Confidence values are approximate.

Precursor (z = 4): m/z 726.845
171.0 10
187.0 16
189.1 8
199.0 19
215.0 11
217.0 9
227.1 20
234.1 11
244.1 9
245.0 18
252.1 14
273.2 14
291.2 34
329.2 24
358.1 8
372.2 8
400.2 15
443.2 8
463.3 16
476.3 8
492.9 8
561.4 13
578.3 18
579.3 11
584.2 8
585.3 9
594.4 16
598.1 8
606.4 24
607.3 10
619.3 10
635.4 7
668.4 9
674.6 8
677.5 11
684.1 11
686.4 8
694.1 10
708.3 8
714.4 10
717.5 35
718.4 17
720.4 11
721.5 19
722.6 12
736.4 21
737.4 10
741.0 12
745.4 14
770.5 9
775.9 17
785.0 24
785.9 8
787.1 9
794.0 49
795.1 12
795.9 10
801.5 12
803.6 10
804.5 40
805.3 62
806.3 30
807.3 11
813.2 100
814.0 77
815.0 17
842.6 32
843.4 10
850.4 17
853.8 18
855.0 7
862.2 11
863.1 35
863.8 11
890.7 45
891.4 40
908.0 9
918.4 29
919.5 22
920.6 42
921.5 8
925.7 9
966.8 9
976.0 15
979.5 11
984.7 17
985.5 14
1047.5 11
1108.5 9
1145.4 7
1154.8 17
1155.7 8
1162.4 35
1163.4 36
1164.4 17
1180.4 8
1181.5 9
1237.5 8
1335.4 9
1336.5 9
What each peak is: {"y2": 291.2, "y4": 463.3, "y5": 578.3, "y6": 714.4, "y6²⁺": 358.1, "y7": 850.4, "y8": 979.5, "y9": 1108.5, "y10": 1237.5, "y13²⁺": 785.0, "y14²⁺": 813.2, "y15²⁺": 863.1, "y16²⁺": 920.6, "y20²⁺": 1154.8, "b2": 217.0, "b10": 1180.4, "b12": 1336.5, "y20-H2O²⁺": 1145.4, "b2-H2O": 199.0, "b4-H2O": 443.2, "b7-H2O": 805.3, "b8-H2O": 918.4, "b9-H2O": 1047.5, "b10-H2O": 1162.4, "a2": 189.1, "b7-H2O 13C": 806.3}
ID: ESEDK(+8)PEIEDVGSDEEEEK(+8)K(+8)DGDK(+8)K(+8) (firm)
Formula: C86[13C]30H186N20[15N]10O54; Calculated monoisotopic mass: 2903.3441 Da; Backbone bonds with an ion: 14 of 24; From protein: Heat shock protein HSP 90-alpha (HSP90AA1, P07900)

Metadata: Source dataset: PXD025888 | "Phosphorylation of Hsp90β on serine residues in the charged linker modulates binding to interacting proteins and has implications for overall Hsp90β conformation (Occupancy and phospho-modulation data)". This sample is of Homo sapiens origin. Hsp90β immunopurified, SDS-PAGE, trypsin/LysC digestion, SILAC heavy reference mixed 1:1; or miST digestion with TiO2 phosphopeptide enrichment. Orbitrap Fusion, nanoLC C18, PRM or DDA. Instrument | Orbitrap Fusion. Fragment m/z values are accurate only to about 0.5.